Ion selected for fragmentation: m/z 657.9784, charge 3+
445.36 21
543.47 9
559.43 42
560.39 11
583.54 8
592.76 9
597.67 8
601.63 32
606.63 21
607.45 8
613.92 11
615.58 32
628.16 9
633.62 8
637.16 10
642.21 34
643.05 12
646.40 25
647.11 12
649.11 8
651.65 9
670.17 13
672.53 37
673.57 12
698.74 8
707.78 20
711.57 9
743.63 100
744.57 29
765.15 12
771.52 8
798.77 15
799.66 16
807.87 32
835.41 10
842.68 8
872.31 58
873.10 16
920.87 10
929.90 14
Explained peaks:
m/z 445.36: y4
m/z 559.43: y5 +N
m/z 672.53: y6 +I
m/z 842.68: y8 +VA
m/z 601.63: y11^2+ +PDF
m/z 670.17: y12^2+ +H
m/z 807.87: y14^2+ +Q(+0.98)F
m/z 872.31: y15^2+ +E
m/z 929.90: y16^2+ +N
m/z 771.52: b6
m/z 615.58: b10^2+
m/z 707.78: b12^2+ +AI
m/z 743.63: y7 or y13^2+
m/z 560.39: y5 isotope
m/z 673.57: y6 isotope
Candidate sequences:
  NNEQ(+0.98)FHPDFVAINPNSK | 50%
  NN(+0.98)EQFHPDFVAINPNSK | 15%
  N(+0.98)NEQFHPDFVAINPNSK | 15%
  NNEQFHPDFVAIN(+0.98)PNSK | 5%
The doubt is over which residue is modified.
Neutral mass: 1970.913 Da

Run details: The sample under study is from Selaginella moellendorffii. Experimental condition: run type: fraction series; material: green tissue; extract: native protein extract, size exclusion chromatography; fraction: SEC fraction 26. Peptides were generated by digestion with trypsin. The peptides were measured on Orbitrap Fusion Lumos. Fragment masses are of low resolution, good to about 0.5 m/z.